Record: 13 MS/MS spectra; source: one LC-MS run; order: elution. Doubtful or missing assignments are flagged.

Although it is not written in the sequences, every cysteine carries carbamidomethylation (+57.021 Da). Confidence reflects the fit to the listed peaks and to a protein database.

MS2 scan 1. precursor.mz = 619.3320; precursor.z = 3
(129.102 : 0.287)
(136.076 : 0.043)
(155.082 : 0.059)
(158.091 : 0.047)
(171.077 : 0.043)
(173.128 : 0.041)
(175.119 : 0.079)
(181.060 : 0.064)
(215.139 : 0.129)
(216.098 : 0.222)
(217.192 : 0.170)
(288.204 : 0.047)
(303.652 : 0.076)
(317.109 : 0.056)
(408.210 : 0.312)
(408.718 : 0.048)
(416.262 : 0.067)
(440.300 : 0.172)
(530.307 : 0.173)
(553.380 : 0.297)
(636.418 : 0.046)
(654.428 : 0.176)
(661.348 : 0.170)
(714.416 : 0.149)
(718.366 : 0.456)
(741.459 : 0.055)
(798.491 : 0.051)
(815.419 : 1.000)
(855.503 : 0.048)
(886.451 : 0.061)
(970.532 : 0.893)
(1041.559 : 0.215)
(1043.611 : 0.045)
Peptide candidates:
#1 RIAVLTSGGDAPGMNAAVR (99%)
Mass error: +0.4 ppm; Cleavages seen: 13 of 18; Protein match: ATP-dependent 6-phosphofructokinase (pfkA, Q8DTX6); Location: 3-21; Neutral mass: 1854.974 Da
Identified fragments:
y1: 175.119
y4: 416.262
y5: 530.307
y6: 661.348
y7: 718.366
y8: 815.419
y8++: 408.210
y9: 886.451
b4: 440.300
b5: 553.380
b6: 654.428
b7: 741.459
b8: 798.491
b9: 855.503
b10: 970.532
b11: 1041.559
y1-NH3: 158.091
b6-H2O: 636.418
internal PG: 155.082
internal LT: 215.139
internal SGGD: 317.109

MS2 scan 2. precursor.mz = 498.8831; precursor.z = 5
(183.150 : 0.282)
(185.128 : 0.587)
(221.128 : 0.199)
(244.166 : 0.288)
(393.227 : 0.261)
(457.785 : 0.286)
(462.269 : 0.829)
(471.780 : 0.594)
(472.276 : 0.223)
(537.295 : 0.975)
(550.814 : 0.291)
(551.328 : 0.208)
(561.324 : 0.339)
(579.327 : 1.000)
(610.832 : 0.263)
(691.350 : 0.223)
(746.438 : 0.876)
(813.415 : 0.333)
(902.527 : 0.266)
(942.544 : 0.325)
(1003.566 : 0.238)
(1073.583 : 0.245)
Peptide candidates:
#1 VGKRPIGSFMFLGPTGVGKTELAK (90%)
Mass error: -1.5 ppm; Cleavages seen: 9 of 23; Protein match: ATP-dependent Clp protease ATP-binding subunit (IGS65_006955, A0AAX1K1P5); Location: 540-563; Neutral mass: 2489.379 Da
Identified fragments:
y5: 561.324
y7: 746.438
y9: 902.527
y10: 1003.566
y11++: 550.814
y12++: 579.327
b9: 942.544
b9++: 471.780
b10: 1073.583
b10++: 537.295
b11++: 610.832
internal LA: 185.128
internal KTEL: 472.276

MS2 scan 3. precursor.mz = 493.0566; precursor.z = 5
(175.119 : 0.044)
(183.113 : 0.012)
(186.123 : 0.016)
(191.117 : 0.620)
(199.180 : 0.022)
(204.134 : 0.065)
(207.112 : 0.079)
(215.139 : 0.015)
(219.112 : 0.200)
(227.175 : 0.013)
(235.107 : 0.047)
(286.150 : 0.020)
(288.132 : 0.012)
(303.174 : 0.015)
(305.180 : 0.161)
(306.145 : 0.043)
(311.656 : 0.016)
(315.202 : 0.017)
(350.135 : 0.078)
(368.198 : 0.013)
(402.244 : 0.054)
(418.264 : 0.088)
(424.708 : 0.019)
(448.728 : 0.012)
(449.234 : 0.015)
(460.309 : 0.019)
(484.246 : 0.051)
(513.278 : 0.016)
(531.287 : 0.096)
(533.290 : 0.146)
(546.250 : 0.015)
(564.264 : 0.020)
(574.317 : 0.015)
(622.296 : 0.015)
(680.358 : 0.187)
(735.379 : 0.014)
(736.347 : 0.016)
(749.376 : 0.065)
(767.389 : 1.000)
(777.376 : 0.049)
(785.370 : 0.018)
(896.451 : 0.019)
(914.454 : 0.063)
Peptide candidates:
#1 DHRVNIIDTPGHVDFTIEVQR (90%)
Mass error: -1.8 ppm; Cleavages seen: 6 of 20; Protein match: Elongation factor G (fusA, Q8DVV4); Location: 74-94; Neutral mass: 2460.247 Da
Identified fragments:
y1: 175.119
y2: 303.174
y3: 402.244
y4: 531.287
b5: 622.296
b5++: 311.656
b6: 735.379
b6++: 368.198
y2-NH3: 286.150
y4-H2O: 513.278

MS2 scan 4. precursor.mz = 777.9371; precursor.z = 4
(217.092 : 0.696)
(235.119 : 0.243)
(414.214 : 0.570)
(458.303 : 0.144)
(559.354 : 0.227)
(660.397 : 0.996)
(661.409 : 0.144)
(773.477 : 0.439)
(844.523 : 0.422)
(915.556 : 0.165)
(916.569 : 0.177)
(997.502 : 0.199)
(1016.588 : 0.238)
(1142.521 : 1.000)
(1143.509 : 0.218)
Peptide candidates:
#1 SKPHVNIGTIGHVDHGKTTLTAAITTVLAR (60%)
#2 something else (40%)
Neutral mass: 3107.719 Da
Identified fragments:
y4: 458.303
y5: 559.354
y6: 660.397
y7: 773.477
y8: 844.523
y9: 915.556
y10: 1016.588
internal PH: 235.119

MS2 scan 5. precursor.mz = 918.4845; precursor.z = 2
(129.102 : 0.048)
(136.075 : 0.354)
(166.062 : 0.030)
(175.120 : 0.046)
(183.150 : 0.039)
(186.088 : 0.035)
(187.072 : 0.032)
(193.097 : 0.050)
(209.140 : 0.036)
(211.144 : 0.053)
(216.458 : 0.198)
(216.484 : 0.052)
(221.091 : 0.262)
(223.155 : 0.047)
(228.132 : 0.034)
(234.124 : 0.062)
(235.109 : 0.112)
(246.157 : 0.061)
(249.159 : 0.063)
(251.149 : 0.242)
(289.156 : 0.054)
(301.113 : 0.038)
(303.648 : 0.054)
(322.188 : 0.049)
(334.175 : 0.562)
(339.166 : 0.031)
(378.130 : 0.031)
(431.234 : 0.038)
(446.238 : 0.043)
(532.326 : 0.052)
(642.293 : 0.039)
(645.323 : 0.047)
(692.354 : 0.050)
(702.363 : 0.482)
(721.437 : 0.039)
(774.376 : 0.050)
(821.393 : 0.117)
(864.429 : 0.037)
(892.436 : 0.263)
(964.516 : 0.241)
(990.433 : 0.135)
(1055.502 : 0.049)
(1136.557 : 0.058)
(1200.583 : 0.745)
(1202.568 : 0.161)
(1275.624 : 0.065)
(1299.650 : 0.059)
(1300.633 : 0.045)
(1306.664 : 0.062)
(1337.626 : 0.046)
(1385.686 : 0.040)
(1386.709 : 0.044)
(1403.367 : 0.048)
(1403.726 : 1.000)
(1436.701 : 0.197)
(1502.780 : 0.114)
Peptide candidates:
#1 GYIVPGLGDAGDRLFGTK (90%)
Mass error: -1.8 ppm; Cleavages seen: 7 of 17; Protein match: Uracil phosphoribosyltransferase (upp, Q8DST6); Location: 192-209; Neutral mass: 1834.954 Da
Identified fragments:
y6: 721.437
y9: 964.516
y11: 1136.557
y13: 1306.664
y14: 1403.726
y14++: 702.363
y15: 1502.780
b2: 221.091
b3: 334.175
y1-H2O: 129.102
y13-NH3++: 645.323
y14-NH3: 1386.709
a2: 193.097
internal DA: 187.072
internal GLG: 228.132
internal GDAG: 301.113
imm. Y: 136.075

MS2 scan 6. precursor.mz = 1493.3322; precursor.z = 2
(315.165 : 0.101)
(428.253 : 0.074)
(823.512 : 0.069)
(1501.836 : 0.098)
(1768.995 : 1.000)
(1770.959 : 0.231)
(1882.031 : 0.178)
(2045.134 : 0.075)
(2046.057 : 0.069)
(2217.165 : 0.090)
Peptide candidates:
#1 LSNLIEVTAYIPGIGHNLQEHSVVLIR (90%)
Mass error: +1.7 ppm; Cleavages seen: 7 of 26; Protein match: Small ribosomal subunit protein uS12 (rpsL, P59167); Location: 70-96; Neutral mass: 2984.650 Da
Identified fragments:
y7: 823.512
y13: 1501.836
y16: 1768.995
y17: 1882.031
y18: 2045.134
b3: 315.165
b4: 428.253

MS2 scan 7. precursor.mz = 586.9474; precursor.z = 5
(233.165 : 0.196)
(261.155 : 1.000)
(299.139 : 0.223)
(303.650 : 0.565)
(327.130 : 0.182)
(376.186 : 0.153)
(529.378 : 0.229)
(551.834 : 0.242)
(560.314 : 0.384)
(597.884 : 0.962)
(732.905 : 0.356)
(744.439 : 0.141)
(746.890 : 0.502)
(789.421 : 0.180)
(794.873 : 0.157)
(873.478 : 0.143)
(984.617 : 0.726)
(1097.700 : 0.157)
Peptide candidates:
#1 LFDATLKHPDLTASLLPLGDGLLLIRK (60%)
#2 something else (40%)
Neutral mass: 2929.701 Da
Identified fragments:
y4: 529.378
y9: 984.617
y10: 1097.700
y11++: 597.884
b2: 261.155
b3: 376.186
b14-H2O++: 746.890
a2: 233.165

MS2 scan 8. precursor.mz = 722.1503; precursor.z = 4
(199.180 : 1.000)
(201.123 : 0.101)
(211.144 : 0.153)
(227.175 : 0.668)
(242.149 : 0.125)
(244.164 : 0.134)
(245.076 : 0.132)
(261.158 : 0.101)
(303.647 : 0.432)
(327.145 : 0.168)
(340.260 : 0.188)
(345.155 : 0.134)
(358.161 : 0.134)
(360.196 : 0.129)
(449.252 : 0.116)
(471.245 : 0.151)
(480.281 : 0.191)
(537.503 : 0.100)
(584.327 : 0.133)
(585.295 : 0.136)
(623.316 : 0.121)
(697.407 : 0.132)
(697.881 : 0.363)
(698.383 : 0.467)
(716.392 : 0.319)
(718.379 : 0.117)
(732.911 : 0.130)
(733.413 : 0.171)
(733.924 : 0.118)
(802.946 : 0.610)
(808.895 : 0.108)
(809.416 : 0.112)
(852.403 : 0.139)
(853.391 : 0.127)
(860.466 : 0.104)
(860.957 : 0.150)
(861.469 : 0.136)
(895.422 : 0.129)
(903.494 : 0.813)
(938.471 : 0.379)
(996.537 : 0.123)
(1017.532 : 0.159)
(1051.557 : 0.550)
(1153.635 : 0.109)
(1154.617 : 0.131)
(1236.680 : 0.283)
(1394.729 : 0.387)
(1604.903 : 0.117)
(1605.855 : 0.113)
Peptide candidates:
#1 IILLDEPTSALDPISAGKIEDTLYGLK (90%)
Mass error: +1.2 ppm; Cleavages seen: 10 of 26; Protein match: Phosphate import ATP-binding protein PstB 1 (pstB1, Q8DU24); Location: 169-195; Neutral mass: 2884.572 Da
Identified fragments:
y4: 480.281
y8: 938.471
y9: 1051.557
y11: 1236.680
y13: 1394.729
y13++: 697.881
y15: 1604.903
y15++: 802.946
y16++: 860.466
b2: 227.175
b3: 340.260
b6: 697.407
a2: 199.180
internal IS: 201.123
internal PI: 211.144
internal DE: 245.076
internal LDE: 358.161
internal LLDE: 471.245
y13++ isotope: 698.383

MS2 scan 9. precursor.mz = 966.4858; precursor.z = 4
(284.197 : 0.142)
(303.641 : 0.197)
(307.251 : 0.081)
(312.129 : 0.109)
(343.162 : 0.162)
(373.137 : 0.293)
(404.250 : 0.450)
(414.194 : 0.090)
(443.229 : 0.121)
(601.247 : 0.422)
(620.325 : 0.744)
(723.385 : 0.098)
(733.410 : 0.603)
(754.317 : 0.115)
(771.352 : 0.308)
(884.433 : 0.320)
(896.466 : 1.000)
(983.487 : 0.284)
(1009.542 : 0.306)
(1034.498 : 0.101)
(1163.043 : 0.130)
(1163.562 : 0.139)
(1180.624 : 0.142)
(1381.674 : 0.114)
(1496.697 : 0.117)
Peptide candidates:
#1 DIENEVAIVISGANISGIGKDDGVDSNGNLYITDGSLK (90%)
Mass error: +0.5 ppm; Cleavages seen: 14 of 37; Protein match: Carbohydrate-binding domain-containing protein (IGS65_007965, A0AAX1K1I4); Location: 430-467; Neutral mass: 3861.914 Da
Identified fragments:
y4: 404.250
y6: 620.325
y7: 733.410
y8: 896.466
y9: 1009.542
y11: 1180.624
y13: 1381.674
y14: 1496.697
y20++: 1034.498
y23++: 1163.043
b5: 601.247
b7: 771.352
b8: 884.433
b9: 983.487
b7-NH3: 754.317
internal VAI: 284.197
internal NEV: 343.162
internal ENE: 373.137

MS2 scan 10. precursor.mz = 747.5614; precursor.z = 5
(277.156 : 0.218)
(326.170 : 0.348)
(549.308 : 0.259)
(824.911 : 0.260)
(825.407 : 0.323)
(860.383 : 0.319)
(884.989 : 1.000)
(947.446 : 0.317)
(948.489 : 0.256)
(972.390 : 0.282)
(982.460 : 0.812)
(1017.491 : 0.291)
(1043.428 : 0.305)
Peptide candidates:
#1 LYDTYGFPVELTEELAEDAGFKIDHQGFQAAMK (60%)
#2 something else (40%)
Neutral mass: 3732.771 Da
Identified fragments:
y9: 1017.491
y15++: 824.911
y18++: 982.460
b2: 277.156
b7: 860.383
internal PVE: 326.170
y15++ isotope: 825.407

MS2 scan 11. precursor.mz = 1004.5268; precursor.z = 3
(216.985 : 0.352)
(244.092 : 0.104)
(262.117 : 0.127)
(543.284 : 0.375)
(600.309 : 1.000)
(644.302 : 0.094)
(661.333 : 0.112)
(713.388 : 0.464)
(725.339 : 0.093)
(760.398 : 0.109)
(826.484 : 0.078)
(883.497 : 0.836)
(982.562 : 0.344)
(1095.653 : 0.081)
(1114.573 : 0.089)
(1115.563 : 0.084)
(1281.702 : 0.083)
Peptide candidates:
#1 NFGGLTAVGDVTLELNEGELVGLIGPNGAGK (90%)
Mass error: -0.8 ppm; Cleavages seen: 11 of 30; Protein match: ABC transporter ATP-binding protein (IGS65_000435, A0AAX1K376); Location: 12-42; Neutral mass: 3010.559 Da
Identified fragments:
y6: 543.284
y7: 600.309
y8: 713.388
y9: 826.484
y10: 883.497
y11: 982.562
y12: 1095.653
y14: 1281.702
b2: 262.117
b7: 661.333
b8: 760.398
b7-NH3: 644.302
b12-H2O: 1114.573
internal NE: 244.092

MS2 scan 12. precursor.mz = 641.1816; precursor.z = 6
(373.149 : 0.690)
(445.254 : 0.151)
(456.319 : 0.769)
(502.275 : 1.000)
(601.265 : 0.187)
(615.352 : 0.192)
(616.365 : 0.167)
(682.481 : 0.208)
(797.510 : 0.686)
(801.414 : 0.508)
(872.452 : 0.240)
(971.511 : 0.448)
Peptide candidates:
#1 KAMLEDIAVLTGGTVITEDLGLELKDTTIDALGQAAR (60%)
#2 something else (40%)
Neutral mass: 3841.046 Da
Identified fragments:
y4: 445.254
y5: 502.275
y6: 615.352
b7: 801.414
b8: 872.452
b9: 971.511

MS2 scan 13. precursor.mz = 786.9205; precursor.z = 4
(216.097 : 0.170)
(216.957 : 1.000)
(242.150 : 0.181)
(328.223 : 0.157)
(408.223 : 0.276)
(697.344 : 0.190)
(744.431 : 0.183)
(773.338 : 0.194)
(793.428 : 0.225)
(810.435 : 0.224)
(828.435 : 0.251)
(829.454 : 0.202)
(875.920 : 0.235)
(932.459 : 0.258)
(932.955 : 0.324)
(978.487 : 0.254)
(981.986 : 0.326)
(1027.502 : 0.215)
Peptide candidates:
#1 ADSQVITLLLQVLDDGRLTDGQGNTINFK (90%)
Mass error: +2.1 ppm; Cleavages seen: 7 of 28; Protein match: ATP-dependent Clp protease ATP-binding subunit (IGS65_003420, A0AAX1K4C1); Location: 531-559; Neutral mass: 3143.653 Da
Identified fragments:
y3: 408.223
y7: 793.428
y9: 978.487
y16++: 875.920
y17++: 932.459
y18++: 981.986
b8: 828.435
b7-H2O: 697.344
b8-H2O: 810.435
internal SQ: 216.097
internal LQ: 242.150
internal ITL: 328.223
y17++ isotope: 932.955

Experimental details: The origin of the sample is Streptococcus mutans serotype C. Sample details: material: cytoplasmic membrane; medium: Terleckyj defined medium; genotype: srtA deletion. Proteolytic enzyme: trypsin. Which instrument? Q Exactive HF.